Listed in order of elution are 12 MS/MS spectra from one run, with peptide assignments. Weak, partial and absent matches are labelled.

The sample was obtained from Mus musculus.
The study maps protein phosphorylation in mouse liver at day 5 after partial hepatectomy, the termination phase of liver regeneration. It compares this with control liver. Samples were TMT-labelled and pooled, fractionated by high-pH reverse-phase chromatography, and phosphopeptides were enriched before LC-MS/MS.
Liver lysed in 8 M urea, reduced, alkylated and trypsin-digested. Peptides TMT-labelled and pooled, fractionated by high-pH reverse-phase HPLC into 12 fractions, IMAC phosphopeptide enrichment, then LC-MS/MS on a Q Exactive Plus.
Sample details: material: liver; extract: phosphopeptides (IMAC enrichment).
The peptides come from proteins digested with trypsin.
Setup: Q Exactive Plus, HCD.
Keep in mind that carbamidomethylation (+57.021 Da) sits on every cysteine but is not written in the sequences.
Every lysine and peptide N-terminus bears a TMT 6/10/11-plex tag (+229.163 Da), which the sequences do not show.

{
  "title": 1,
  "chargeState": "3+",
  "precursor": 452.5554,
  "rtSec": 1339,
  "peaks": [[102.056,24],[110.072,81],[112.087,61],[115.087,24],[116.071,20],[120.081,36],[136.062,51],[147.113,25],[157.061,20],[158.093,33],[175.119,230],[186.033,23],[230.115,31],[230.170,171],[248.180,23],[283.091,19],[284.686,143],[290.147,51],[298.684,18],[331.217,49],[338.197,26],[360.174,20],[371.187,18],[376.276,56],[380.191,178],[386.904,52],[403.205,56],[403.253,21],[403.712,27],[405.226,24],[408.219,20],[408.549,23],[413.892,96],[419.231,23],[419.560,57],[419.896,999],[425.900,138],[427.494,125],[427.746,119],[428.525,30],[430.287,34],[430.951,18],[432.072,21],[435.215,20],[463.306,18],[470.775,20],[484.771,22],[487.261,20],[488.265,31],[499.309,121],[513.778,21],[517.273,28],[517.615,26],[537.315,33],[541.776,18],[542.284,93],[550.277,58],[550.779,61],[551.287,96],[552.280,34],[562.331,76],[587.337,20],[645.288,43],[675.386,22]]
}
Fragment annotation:
y1 175.119
y2 290.147
y6++ 380.191
b1 331.217
b2 430.287
y1-NH3 158.093
y6-H2O++ 371.187
b3-H3PO4 499.309
b7-H3PO4++ 484.771
b8-H3PO4++ 542.284
p-H3PO4+++ 419.896
immonium E 102.056
immonium R-NH3 112.087
intact tag 230.170
Proposed sequence: TVS[Phospho]PSREDR
Probability: 0.95
Alternatives: none
Elemental formula: C49[13C]4H92N16[15N]O22P | Precursor error: -0.1 ppm | Share of listed intensity explained: 50% | Cleavages seen: 5 of 8

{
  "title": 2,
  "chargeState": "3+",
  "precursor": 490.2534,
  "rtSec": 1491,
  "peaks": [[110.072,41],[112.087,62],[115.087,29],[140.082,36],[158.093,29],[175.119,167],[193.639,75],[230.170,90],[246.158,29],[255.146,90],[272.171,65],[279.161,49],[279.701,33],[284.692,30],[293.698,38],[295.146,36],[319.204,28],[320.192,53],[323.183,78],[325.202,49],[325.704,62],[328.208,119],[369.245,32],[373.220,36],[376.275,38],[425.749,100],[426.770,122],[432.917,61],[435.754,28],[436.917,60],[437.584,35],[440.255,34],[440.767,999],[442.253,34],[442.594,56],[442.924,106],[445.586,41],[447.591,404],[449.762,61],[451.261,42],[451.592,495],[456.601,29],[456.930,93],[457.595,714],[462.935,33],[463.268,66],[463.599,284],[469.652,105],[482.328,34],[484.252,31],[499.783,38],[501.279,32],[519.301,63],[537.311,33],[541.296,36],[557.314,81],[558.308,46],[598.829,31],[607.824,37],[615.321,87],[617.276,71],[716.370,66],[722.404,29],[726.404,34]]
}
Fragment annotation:
y1 175.119
y2 272.171
y3 373.220
y4 501.279
y6 615.321
y7 716.370
b1++ 193.639
b3++ 293.698
y1-NH3 158.093
y2-NH3 255.146
b2-NH3 482.328
b3-H2O++ 284.692
b4-H3PO4++ 328.208
b7-H3PO4++ 435.754
b8-H3PO4++ 499.783
b10-H3PO4++ 598.829
p-H3PO4+++ 457.595
p-H2O+++ 484.252
immonium R-NH3 112.087
intact tag 230.170
Proposed sequence: RLSS[Phospho]TGGQTPR
Probability: 0.55
Alternatives: RLS[Phospho]STGGQTPR 0.45

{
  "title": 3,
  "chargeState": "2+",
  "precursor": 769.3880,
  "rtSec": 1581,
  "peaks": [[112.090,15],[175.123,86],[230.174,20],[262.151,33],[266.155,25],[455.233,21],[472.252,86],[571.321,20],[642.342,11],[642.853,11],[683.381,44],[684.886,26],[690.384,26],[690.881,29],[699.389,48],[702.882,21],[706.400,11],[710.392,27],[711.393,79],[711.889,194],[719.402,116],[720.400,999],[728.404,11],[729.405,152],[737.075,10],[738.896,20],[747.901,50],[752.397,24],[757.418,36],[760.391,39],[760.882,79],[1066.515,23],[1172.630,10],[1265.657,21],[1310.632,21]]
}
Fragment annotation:
y4 472.252
y5 571.321
y7 757.418
b7 1066.515
y4-NH3 455.233
b4-H3PO4 683.381
b10-H3PO4 1265.657
p-H3PO4++ 720.400
p-H2O++ 760.391
p-NH3++ 760.882
Proposed sequence: NRNS[Phospho]SVVPAER
Probability: 0.90
Alternatives: none
Elemental formula: C57[13C]4H106N20[15N]O23P | Precursor error: +0.1 ppm | Share of listed intensity explained: 56% | Cleavages seen: 3 of 10

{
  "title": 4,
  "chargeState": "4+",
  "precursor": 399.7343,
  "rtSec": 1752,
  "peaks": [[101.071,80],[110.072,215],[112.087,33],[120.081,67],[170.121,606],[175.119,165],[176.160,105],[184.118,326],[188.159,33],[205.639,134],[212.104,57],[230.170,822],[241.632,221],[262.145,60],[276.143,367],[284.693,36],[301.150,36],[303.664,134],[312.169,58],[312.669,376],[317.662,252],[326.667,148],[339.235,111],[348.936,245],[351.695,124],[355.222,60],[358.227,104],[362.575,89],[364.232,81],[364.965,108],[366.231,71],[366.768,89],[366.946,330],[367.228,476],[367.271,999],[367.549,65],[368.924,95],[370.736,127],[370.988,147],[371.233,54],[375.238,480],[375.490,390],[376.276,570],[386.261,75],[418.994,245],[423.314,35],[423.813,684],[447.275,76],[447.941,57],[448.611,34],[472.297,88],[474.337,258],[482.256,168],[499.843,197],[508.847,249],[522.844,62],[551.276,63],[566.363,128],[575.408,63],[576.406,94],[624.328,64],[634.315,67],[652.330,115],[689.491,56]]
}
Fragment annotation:
y1 376.276
y2++ 367.271
y3++ 423.813
y4++ 474.337
b1 367.228
b1++ 184.118
b2 482.256
b2++ 241.632
y5-H3PO4++ 508.847
y6-H3PO4++ 566.363
b3-H3PO4 551.276
b3-H3PO4++ 276.143
b4-H3PO4 652.330
b4-H3PO4++ 326.667
a1 339.235
p-H3PO4++++ 375.238
immonium H 110.072
intact tag 230.170
p-H3PO4++++ isotope 375.490
Proposed sequence: HDS[Phospho]TLKK
Probability: 0.99
Alternatives: none
Elemental formula: C59[13C]12H122N14[15N]3O21P | Precursor error: +1.8 ppm | Share of listed intensity explained: 56% | Cleavages seen: 6 of 6

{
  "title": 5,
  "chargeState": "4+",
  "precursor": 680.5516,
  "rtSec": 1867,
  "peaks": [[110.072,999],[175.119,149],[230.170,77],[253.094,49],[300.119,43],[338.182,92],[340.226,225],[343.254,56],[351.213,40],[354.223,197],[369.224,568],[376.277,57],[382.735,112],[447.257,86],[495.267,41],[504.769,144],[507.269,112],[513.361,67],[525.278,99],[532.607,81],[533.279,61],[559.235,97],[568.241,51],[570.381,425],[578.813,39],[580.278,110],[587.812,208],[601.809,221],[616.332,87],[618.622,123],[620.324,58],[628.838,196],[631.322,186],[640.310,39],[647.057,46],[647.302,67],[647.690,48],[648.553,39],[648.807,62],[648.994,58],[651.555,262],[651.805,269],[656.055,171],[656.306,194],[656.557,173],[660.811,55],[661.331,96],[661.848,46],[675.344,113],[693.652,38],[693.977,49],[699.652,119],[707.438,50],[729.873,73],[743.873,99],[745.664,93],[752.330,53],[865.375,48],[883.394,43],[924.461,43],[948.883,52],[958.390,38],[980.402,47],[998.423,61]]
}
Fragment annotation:
y1 175.119
y3 369.224
b1 343.254
b3 513.361
b4 570.381
b5 707.438
b5++ 354.223
b6++ 382.735
b7++ 447.257
b8++ 504.769
b9++ 533.279
b10++ 601.809
b11++ 675.344
b12++ 743.873
b14+++ 580.278
b15+++ 618.622
b17+++ 699.652
y3-H2O 351.213
y5-H3PO4 525.278
y6-H3PO4 640.310
y8-H3PO4 883.394
y9-H3PO4 998.423
y10-H3PO4++ 568.241
p-H3PO4++++ 656.055
int. HD 253.094
immonium H 110.072
intact tag 230.170
p-H3PO4++++ isotope 656.306
p-H3PO4++++ 2nd isotope 656.557
Proposed sequence: LLGGHGEDGHFHHDDQDSS[Phospho]PPR
Probability: 0.90
Alternatives: LLGGHGEDGHFHHDDQDS[Phospho]SPPR 0.10
Elemental formula: C109[13C]4H165N35[15N]O41P | Precursor error: -0.1 ppm | Share of listed intensity explained: 60% | Cleavages seen: 16 of 21

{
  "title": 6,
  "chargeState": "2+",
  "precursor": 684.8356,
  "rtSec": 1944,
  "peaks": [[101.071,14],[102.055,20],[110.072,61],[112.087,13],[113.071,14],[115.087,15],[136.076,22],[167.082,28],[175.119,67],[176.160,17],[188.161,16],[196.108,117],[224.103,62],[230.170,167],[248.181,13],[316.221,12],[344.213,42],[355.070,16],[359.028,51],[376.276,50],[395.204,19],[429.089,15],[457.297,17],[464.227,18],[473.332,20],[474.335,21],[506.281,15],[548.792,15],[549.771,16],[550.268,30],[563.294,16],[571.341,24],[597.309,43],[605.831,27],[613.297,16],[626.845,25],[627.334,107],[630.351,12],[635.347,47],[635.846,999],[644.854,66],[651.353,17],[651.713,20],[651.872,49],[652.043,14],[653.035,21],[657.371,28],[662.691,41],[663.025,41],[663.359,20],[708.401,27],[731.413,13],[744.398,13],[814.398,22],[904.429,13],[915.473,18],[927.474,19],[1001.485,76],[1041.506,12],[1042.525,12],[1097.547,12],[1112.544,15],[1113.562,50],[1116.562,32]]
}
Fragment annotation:
y1 175.119
y3 395.204
b1 344.213
b2 457.297
b3 571.341
b4 708.401
y4-H3PO4 464.227
y5-H3PO4 563.294
y7-H3PO4 814.398
y8-H3PO4 927.474
b8-H3PO4++ 548.792
a1 316.221
p-H3PO4++ 635.846
immonium H 110.072
immonium R-NH3 112.087
immonium Y 136.076
intact tag 230.170
Proposed sequence: NLNHVS[Phospho]YGR
Probability: 0.99
Alternatives: none
Elemental formula: C53[13C]4H91N17[15N]O19P | Precursor error: +1.2 ppm | Share of listed intensity explained: 52% | Cleavages seen: 6 of 8

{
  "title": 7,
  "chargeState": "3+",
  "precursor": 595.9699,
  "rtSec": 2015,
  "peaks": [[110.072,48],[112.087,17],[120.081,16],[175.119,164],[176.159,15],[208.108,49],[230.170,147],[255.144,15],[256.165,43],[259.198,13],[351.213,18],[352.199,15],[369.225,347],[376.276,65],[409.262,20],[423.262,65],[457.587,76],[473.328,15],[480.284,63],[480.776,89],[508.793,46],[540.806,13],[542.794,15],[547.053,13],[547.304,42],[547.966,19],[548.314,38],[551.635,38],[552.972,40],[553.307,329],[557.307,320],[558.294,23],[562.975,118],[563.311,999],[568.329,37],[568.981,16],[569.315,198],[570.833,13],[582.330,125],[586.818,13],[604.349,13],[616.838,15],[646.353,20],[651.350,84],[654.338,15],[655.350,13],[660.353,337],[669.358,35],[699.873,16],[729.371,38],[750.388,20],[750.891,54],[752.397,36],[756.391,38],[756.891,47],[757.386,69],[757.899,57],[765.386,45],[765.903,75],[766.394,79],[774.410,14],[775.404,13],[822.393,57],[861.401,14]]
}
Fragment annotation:
y1 175.119
y3 369.225
b3++ 423.262
b4++ 480.284
b5++ 508.793
b6++ 582.330
y2-NH3 255.144
y3-H2O 351.213
y3-NH3 352.199
y7-H3PO4 729.371
b7-H2O++ 616.838
b8-H3PO4++ 660.353
p-H3PO4+++ 563.311
immonium R-NH3 112.087
immonium F 120.081
intact tag 230.170
Proposed sequence: EKENGFSS[Phospho]PPR
Probability: 0.65
Alternatives: EKENGFS[Phospho]SPPR 0.30

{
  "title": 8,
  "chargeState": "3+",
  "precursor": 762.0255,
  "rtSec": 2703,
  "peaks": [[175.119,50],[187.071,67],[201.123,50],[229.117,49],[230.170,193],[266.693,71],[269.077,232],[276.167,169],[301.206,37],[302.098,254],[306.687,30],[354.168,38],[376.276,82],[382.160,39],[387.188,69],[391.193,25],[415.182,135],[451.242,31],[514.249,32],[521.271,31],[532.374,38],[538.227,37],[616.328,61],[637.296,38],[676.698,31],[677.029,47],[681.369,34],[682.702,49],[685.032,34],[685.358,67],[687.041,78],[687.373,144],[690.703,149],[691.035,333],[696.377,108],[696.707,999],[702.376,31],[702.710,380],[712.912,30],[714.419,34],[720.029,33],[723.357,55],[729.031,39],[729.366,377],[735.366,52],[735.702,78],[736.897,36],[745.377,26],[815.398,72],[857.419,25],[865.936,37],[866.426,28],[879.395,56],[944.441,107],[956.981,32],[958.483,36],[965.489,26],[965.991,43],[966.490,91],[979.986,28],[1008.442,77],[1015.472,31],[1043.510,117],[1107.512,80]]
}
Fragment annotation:
y1 376.276
y2 532.374
y2++ 266.693
b1 301.206
b3 616.328
b4 745.377
b5++ 451.242
b7-H3PO4++ 521.271
p-H3PO4+++ 729.366
intact tag 230.170
Proposed sequence: AWEERAS[Phospho]LSS[Phospho]MDRK
Probability: 0.55
Alternatives: AWEERAS[Phospho]LS[Phospho]SMDRK 0.25; AWEERASLS[Phospho]S[Phospho]MDRK 0.05

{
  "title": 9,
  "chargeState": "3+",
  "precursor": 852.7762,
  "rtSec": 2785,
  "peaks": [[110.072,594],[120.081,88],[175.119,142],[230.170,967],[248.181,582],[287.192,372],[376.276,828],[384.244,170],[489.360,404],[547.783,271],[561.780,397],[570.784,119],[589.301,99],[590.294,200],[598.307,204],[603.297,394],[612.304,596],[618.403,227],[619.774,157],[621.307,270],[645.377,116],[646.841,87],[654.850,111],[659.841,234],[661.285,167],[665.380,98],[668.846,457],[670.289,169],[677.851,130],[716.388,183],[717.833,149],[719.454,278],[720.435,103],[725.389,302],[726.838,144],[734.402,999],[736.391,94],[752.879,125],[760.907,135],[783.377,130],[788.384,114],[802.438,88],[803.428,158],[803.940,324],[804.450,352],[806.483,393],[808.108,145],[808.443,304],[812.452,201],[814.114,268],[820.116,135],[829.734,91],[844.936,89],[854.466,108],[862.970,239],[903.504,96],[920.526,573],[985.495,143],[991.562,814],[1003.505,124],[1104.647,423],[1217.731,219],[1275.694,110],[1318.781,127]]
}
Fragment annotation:
y1 376.276
y2 489.360
y3 618.403
y4 719.454
y5 806.483
y6 920.526
y7 991.562
y8 1104.647
y9 1217.731
y10 1318.781
y14++ 862.970
b1 287.192
b2 384.244
b5 665.380
b10++ 619.774
b12++ 726.838
b13++ 783.377
y6-NH3 903.504
y14-NH3++ 854.466
b6-H3PO4 734.402
b9-H3PO4 1003.505
b10-H3PO4++ 570.784
b11-H3PO4++ 621.307
b12-H3PO4++ 677.851
b12-H2O++ 717.833
b18-H3PO4++ 985.495
p-H3PO4+++ 820.116
immonium H 110.072
intact tag 230.170
Proposed sequence: GPPPSS[Phospho]PGDHTLLANSTELK
Probability: 0.95
Alternatives: none
Elemental formula: C103[13C]8H181N26[15N]2O38P | Precursor error: +1.1 ppm | Share of listed intensity explained: 56% | Cleavages seen: 14 of 19

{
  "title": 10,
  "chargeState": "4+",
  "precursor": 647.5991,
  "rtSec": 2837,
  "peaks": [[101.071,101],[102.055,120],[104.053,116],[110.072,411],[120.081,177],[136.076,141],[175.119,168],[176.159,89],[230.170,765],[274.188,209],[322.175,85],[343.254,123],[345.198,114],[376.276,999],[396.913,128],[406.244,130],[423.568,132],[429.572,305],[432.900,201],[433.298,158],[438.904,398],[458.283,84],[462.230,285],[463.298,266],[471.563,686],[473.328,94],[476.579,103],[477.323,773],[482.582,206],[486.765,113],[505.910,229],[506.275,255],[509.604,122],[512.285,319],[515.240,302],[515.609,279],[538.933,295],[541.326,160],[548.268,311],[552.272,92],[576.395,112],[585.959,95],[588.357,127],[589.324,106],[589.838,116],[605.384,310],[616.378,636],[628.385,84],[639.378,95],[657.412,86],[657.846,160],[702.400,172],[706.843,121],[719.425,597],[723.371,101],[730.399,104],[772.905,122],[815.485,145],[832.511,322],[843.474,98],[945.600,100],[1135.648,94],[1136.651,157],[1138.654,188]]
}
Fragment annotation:
y1 376.276
y2 477.323
y3 605.384
y4 719.425
y5 832.511
y6 945.600
y8++ 588.357
b1 343.254
b8++ 706.843
b8+++ 471.563
b9+++ 515.240
b10+++ 548.268
b11+++ 585.959
y4-NH3 702.400
y5-NH3 815.485
b5-H3PO4++ 512.285
b5-H2O++ 552.272
b7-H3PO4++ 589.324
b8-H3PO4++ 657.846
b9-H3PO4++ 723.371
b10-H3PO4++ 772.905
immonium Q 101.071
immonium M 104.053
immonium H 110.072
intact tag 230.170
Proposed sequence: IS[Phospho]SKS[Phospho]PGHMVILNQTK
Probability: 0.45
Alternatives: ISS[Phospho]KS[Phospho]PGHMVILNQTK 0.35; IS[Phospho]S[Phospho]KSPGHMVILNQTK 0.15

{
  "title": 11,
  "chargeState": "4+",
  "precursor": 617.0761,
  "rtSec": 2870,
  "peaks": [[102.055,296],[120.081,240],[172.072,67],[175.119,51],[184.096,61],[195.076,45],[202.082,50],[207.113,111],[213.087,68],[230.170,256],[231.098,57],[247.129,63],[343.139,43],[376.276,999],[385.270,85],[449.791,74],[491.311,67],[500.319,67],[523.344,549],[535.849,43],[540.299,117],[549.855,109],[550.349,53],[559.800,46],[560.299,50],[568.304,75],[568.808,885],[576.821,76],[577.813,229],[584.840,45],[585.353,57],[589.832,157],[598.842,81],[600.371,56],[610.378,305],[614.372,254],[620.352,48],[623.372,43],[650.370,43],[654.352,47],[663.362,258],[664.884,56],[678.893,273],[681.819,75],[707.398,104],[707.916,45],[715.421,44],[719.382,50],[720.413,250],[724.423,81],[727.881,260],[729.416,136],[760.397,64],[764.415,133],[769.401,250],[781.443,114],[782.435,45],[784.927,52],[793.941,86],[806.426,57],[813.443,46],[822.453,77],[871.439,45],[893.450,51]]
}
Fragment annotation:
y1 376.276
y2 523.344
y3 610.378
y4 724.423
y5 781.443
b6++ 598.842
b7++ 663.362
b8++ 727.881
b11++ 871.439
y4-NH3 707.398
y5-NH3 764.415
y6-NH3 893.450
b3-H3PO4++ 385.270
b4-H3PO4++ 449.791
b5-H3PO4++ 500.319
b5-H2O++ 540.299
b6-H3PO4++ 549.855
b6-H2O++ 589.832
b7-H3PO4++ 614.372
b7-H2O++ 654.352
b8-H3PO4++ 678.893
b9-H3PO4++ 729.416
b9-H2O++ 769.401
b10-H3PO4++ 793.941
b11-H3PO4++ 822.453
int. GN 172.072
int. NS 202.082
int. ET-H2O 213.087
int. ET 231.098
immonium E 102.055
immonium F 120.081
intact tag 230.170
Proposed sequence: KLS[Phospho]ETVEETEGNSFK
Probability: 0.98
Alternatives: none
Elemental formula: C96[13C]12H177N21[15N]3O38P | Precursor error: +1.9 ppm | Share of listed intensity explained: 66% | Cleavages seen: 8 of 14

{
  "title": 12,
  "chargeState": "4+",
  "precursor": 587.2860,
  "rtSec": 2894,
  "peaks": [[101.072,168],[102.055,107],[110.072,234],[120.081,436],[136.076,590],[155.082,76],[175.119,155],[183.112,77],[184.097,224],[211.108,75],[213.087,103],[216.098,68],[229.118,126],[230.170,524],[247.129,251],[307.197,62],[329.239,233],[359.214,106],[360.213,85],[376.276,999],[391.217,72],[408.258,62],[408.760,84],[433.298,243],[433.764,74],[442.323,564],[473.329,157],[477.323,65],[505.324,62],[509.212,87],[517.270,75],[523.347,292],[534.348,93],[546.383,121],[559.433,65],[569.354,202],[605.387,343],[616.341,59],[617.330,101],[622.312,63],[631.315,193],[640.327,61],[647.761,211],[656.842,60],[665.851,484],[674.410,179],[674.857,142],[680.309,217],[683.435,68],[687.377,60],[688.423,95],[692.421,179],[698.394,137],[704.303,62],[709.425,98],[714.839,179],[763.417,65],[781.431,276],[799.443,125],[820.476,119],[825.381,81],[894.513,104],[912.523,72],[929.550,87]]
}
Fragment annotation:
y1 376.276
y2 523.347
b1 329.239
b2 442.323
b3 605.387
b4 692.421
b5 820.476
y10-H3PO4++ 714.839
b4-H2O 674.410
immonium Q 101.072
immonium E 102.055
immonium F 120.081
immonium Y 136.076
intact tag 230.170
Proposed sequence: VIYSQPS[Phospho]TRS[Phospho]EGEFK
Probability: 0.55
Alternatives: VIYSQPST[Phospho]RS[Phospho]EGEFK 0.20; VIYSQPS[Phospho]T[Phospho]RSEGEFK 0.20